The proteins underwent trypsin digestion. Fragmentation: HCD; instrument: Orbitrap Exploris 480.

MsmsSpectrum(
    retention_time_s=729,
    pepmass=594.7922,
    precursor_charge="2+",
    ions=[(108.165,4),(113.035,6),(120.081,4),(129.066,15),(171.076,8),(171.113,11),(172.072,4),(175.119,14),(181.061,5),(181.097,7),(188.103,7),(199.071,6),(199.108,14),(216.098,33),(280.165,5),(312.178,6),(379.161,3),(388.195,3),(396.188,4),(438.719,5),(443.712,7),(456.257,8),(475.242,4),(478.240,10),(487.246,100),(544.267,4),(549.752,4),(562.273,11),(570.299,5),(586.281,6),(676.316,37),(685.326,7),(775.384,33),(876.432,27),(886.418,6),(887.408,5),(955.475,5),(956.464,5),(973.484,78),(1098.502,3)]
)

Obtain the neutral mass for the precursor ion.
Mass (neutral) 1187.570 Da, computed as (m/z − 1.00728) × 2.

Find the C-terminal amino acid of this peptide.
R (arginine).

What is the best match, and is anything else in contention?
TNPTVNSYHR
Confidence: 99%
Also possible: none

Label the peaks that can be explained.
175.119 y1; 312.178 y2; 475.242 y3; 562.273 y4; 676.316 y5; 775.384 y6; 388.195 y6^2; 876.432 y7; 438.719 y7^2; 973.484 y8; 487.246 y8^2; 544.267 y9^2; 216.098 b2; 955.475 y8-H2O; 956.464 y8-NH3; 478.240 y8-H2O^2; 199.071 b2-NH3; 396.188 b4-H2O; 188.103 a2; 586.281 parent-NH3^2; 171.113 PT-CO internal; 181.097 PT-H2O internal; 199.108 PT internal

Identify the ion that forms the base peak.
You are looking at y8^2 at m/z 487.246, which corresponds to the last 8 residues (PTVNSYHR), charge 2+.

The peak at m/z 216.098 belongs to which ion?
At m/z 216.098 the ion is b2, which denotes the first 2 residues (TN), charge 1+.